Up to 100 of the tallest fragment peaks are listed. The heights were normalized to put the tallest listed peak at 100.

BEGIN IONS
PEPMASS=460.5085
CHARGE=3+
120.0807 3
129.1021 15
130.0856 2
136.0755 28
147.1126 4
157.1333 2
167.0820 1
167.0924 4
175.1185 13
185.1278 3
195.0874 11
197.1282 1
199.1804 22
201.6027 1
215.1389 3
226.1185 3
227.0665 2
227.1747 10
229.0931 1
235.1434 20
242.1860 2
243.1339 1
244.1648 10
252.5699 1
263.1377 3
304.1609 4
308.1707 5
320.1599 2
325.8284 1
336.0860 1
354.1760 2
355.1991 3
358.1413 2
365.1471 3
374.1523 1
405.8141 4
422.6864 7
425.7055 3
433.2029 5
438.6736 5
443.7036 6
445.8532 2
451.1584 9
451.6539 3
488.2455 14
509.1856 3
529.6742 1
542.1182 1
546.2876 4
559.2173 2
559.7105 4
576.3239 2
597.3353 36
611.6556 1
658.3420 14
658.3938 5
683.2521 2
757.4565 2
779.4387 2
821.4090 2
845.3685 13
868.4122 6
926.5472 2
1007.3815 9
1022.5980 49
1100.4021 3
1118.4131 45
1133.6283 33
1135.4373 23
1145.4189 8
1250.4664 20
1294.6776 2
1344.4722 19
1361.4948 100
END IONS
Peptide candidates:
#1 EDQMEYIEER plus a calcium ion in place of two protons (+37.947 Da), site not determined - possible
#2 EDQMEYLEER with a calcium ion in place of two protons (+37.947 Da) (unlocalised) - possible
Observed mass: 1378.504 Da
Labelled peaks under the best match: immonium Y (136.0755), y1 (175.1185), b2-H2O (227.0665), y2 (304.1609), y3 (433.2029), y6²⁺ (438.6736), int. DQME[Cation:Ca] (542.1182), y4 (546.2876), y8-H2O²⁺ (559.2173), y8-NH3²⁺ (559.7105), y7 (1007.3815), y8-NH3 (1118.4131), y8 (1135.4373), y9 (1250.4664)

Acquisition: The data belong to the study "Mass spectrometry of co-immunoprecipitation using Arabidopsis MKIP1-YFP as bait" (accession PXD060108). Material from Arabidopsis thaliana was analysed. Recorded for this sample: strain: Col-0; extract: anti-YFP co-immunoprecipitate. Digest: trypsin. Analysis was carried out on Q Exactive. Where isotope peaks gave a fragment's charge, it was converted to its singly charged m/z.